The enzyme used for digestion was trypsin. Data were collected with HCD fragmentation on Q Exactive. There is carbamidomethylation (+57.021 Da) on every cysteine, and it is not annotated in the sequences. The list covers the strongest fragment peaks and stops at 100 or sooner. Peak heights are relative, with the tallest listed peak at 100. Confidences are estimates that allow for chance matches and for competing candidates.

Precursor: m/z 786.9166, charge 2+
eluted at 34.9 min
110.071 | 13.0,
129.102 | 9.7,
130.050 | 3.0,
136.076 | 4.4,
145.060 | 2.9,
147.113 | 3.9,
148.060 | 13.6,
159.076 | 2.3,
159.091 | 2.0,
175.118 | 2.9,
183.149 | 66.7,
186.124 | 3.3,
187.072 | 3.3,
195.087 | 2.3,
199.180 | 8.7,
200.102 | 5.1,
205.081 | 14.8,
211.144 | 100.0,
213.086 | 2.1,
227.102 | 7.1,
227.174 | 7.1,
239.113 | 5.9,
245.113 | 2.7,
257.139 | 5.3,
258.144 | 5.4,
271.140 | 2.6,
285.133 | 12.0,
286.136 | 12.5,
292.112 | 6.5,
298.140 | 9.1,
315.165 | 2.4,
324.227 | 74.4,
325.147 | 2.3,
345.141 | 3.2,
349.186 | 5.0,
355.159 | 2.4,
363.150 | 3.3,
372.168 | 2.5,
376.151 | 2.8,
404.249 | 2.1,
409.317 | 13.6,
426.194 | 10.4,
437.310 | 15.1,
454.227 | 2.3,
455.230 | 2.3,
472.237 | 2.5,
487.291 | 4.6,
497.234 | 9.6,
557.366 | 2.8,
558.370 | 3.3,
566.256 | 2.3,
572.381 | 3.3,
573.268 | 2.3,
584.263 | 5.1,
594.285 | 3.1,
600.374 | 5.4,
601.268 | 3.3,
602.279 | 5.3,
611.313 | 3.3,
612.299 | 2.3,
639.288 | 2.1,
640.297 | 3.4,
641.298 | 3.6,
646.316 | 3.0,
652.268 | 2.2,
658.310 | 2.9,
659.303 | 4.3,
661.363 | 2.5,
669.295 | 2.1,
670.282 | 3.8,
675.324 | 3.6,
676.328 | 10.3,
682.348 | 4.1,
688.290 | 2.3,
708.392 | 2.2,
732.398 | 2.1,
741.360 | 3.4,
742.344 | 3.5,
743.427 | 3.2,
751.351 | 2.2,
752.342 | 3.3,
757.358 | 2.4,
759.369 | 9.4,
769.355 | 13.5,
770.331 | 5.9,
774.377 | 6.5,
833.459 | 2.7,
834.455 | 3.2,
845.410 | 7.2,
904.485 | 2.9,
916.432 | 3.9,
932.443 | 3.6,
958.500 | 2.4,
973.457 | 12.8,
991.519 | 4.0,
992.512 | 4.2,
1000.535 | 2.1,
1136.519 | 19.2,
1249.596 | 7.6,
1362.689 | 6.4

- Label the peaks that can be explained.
  148.060 y1; 205.081 y2; 292.112 y3; 363.150 y4; 916.432 y9; 973.457 y10; 1136.519 y11; 1249.596 y12; 1362.689 y13; 211.144 b2; 324.227 b3; 437.310 b4; 600.374 b5; 130.050 y1-H2O; 187.072 y2-H2O; 345.141 y4-H2O; 770.331 y8-H2O; 183.149 a2; 409.317 a4; 572.381 a5; 145.060 internal SG; 159.076 internal AS; 186.124 internal GK; 199.180 internal LL-CO; 200.102 internal AQ; 227.102 internal PE; 227.174 internal LL; 271.140 internal AQA; 298.140 internal PEA; 349.186 internal YGK; 426.194 internal PEAQ; 497.234 internal PEAQA; 584.263 internal PEAQAS; 136.076 Imm-Y

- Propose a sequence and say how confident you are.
  PLLIYGKPEAQASGE [0.99]

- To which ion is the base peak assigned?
  The peak at m/z 211.144 is b2: the first 2 residues (PL), charge 1+.